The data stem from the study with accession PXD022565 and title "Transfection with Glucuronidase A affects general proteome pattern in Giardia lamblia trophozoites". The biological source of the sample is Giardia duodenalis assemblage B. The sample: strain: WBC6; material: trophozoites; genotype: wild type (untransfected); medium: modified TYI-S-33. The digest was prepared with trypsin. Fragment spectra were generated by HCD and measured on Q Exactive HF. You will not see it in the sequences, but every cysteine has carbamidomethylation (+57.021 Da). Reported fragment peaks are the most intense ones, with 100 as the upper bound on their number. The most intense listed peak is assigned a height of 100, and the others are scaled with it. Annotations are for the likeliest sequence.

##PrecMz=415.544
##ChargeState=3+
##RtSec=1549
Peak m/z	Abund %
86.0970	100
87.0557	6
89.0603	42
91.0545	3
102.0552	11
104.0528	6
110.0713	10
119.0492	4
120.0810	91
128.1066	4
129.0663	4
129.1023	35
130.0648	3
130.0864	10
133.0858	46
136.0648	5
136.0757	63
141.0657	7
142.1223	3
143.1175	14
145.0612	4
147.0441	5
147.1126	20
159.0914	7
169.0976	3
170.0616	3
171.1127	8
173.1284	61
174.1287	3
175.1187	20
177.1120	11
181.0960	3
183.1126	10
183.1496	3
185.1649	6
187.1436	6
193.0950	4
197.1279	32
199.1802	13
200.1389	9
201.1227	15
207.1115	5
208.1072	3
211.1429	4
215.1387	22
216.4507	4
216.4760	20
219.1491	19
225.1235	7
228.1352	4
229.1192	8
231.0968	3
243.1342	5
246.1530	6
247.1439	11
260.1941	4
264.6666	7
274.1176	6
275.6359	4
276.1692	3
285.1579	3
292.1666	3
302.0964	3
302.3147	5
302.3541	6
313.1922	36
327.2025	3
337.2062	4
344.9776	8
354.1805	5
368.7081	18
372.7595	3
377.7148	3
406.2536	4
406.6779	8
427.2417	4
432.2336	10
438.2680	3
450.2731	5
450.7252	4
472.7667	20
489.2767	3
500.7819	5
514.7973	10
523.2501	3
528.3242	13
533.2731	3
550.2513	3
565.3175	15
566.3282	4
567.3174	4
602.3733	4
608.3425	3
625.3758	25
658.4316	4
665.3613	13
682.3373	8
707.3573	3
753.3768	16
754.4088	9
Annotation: 147.11 (y(1)); 438.27 (y(3)); 567.32 (y(4)); 682.34 (y(5)); 753.38 (y(6)); 450.73 (y(7)²⁺); 201.12 (b(2)); 129.10 (y(1)-H2O); 130.09 (y(1)-NH3); 183.11 (b(2)-H2O); 173.13 (a(2)); 86.10 (imm. L/I); 102.06 (imm. E); 120.08 (imm. F); 136.08 (imm. Y)
Assignment: SLGSFADEYKK
Assignment confidence: 0.99
Could also be: n/a
Theoretical neutral mass: 1243.6085 Da
Share of listed intensity explained: 39%
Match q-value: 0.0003
Measured neutral mass: 1243.610 Da